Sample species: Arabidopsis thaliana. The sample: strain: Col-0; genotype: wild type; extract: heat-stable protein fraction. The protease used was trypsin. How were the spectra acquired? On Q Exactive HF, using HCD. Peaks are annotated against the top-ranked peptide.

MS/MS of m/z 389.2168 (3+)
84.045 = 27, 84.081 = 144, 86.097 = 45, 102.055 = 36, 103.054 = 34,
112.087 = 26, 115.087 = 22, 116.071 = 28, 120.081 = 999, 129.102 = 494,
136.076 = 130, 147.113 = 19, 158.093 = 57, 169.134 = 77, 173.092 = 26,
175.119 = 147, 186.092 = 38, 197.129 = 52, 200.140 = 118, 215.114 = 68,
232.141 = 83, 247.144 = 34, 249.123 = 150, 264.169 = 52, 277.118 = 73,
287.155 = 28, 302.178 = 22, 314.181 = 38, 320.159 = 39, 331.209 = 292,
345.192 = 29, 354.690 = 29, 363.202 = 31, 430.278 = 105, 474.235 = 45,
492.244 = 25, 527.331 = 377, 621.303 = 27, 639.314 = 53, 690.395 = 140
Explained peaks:
m/z 84.045: immonium E-H2O
m/z 84.081: immonium K-NH3
m/z 102.055: immonium E
m/z 112.087: immonium R-NH3
m/z 120.081: immonium F
m/z 136.076: immonium Y
m/z 158.093: y1-NH3
m/z 169.134: PV-CO internal
m/z 175.119: y1
m/z 197.129: PV internal
m/z 200.140: AK internal
m/z 215.114: y2-NH3
m/z 232.141: y2
m/z 249.123: a2
m/z 264.169: y5++
m/z 277.118: b2
m/z 314.181: y3-NH3
m/z 320.159: b5++
m/z 331.209: y3
m/z 363.202: AKY internal
m/z 430.278: y4
m/z 492.244: EAKY internal
m/z 527.331: y5
m/z 621.303: b5-H2O
m/z 639.314: b5
m/z 690.395: y6
Candidate peptides: {"FEAKYPVVGR": "99%"}
Modifications: none | Formula: C55H84N14O14 | Monoisotopic mass: 1164.6291 Da | Matched intensity: 79% | Bonds covered: 7 of 9 | Taxon: Arabidopsis thaliana